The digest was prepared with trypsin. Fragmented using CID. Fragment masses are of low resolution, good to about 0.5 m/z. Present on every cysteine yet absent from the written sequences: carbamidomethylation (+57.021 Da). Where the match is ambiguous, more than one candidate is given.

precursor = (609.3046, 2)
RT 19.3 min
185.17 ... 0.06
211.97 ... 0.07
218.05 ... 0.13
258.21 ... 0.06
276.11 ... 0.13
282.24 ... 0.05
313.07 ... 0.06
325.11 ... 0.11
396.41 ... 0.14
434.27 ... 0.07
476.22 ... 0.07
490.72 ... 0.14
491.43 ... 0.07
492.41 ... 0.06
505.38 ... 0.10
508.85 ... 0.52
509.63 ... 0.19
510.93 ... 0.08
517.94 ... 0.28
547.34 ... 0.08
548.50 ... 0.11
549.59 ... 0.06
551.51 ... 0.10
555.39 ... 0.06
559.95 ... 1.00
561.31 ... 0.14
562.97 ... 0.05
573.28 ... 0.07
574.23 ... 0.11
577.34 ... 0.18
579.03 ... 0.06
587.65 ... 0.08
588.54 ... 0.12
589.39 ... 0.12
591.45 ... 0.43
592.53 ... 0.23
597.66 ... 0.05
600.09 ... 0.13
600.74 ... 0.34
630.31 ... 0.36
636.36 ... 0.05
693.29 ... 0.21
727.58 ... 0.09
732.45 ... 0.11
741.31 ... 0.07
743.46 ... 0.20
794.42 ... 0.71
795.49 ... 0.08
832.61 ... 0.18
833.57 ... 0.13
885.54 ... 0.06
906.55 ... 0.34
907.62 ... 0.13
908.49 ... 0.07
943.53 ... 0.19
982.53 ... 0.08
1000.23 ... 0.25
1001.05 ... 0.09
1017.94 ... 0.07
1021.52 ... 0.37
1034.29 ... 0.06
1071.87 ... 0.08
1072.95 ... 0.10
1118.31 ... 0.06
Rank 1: VPNLTSDGTDAK
Estimated confidence: 0.99
Alternatives: none
PTMs: none
Molecular formula: C50H84N14O21
Intensity explained: 37%
Bonds covered: 8 of 11
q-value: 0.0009
Neutral mass: 1216.595 Da
Order not shown by the fragments: N3-L4, S6-D7, A11-K12
Assigned peaks: 218.05 (y2), 396.41 (a4), 434.27 (y4), 491.43 (y5), 559.95 (y11 2+), 600.74 (prec-H2O 2+), 693.29 (y7), 727.58 (b7), 794.42 (y8), 795.49 (y8 isotope), 885.54 (b9), 982.53 (b10-H2O), 1000.23 (b10), 1001.05 (b10 isotope), 1021.52 (y10)